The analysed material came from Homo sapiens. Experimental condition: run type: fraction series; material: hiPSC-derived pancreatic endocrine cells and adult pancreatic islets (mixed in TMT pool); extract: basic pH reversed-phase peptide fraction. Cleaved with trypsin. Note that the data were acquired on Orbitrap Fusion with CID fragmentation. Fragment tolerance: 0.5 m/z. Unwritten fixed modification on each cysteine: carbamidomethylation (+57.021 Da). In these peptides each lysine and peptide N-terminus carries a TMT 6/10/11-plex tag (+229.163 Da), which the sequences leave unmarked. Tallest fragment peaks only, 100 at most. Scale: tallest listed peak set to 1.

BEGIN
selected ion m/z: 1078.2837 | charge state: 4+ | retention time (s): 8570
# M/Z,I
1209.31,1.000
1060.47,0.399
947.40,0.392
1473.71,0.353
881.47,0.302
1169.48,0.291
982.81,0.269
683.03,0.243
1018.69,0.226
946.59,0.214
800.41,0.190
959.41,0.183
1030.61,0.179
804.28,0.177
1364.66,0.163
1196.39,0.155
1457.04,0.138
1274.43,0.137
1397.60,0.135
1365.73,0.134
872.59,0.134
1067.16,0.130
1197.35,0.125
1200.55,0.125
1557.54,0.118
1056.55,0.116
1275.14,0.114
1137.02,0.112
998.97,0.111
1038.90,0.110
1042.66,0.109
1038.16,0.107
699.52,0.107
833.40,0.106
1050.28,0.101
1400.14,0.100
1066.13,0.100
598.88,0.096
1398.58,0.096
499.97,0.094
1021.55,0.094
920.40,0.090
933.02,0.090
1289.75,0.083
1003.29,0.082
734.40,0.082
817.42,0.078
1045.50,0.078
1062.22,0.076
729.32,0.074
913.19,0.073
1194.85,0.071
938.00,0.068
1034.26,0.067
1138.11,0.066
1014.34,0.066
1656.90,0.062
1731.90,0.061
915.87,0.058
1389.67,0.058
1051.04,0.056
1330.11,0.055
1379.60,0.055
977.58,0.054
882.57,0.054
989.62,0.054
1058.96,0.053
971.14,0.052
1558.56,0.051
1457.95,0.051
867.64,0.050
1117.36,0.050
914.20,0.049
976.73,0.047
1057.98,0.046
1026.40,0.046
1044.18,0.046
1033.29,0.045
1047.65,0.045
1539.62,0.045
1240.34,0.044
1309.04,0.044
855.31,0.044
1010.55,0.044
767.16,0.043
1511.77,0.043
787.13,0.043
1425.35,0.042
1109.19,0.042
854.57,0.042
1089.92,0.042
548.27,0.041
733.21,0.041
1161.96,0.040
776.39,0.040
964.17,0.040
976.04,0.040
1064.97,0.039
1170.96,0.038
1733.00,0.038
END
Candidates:
1. RPSYAPPPTPAPATQMPSTPGFVGYNPYSHLAYNNYR with an M+1 precursor (moderate, 70%)
2. RPSYAPPPTPAPATQMPSTPGFVGYN(deam)PYSHLAYNNYR (very weak, 5%)
Precursor neutral mass: 4309.106 Da (M+1 peak)
Marked peaks, taking the likeliest candidate:
- b7 2+, 499.97
- b9 2+, 598.88
- b11 2+, 683.03
- y11 2+, 699.52
- y5, 729.32
- b4, 733.21
- y6, 800.41
- b5, 804.28
- b14 2+, 817.42
- b15 2+, 881.47
- y15 2+, 915.87
- b16 2+, 947.40
- y8, 1050.28
- y31 3+, 1137.02
- y32 3+, 1169.48
- b9, 1196.39
- b9 13C, 1197.35
- y21 2+, 1209.31
- b22 2+, 1240.34
- y22 2+, 1274.43
- b23 2+, 1289.75
- b11, 1364.66
- b11 13C, 1365.73
- y11-H2O, 1379.60
- y11, 1397.60
- y11 13C, 1398.58
- b25 2+, 1400.14
- b26 2+, 1457.04
- y12, 1511.77
- y28 2+, 1557.54
- y14, 1731.90
- y14 13C, 1733.00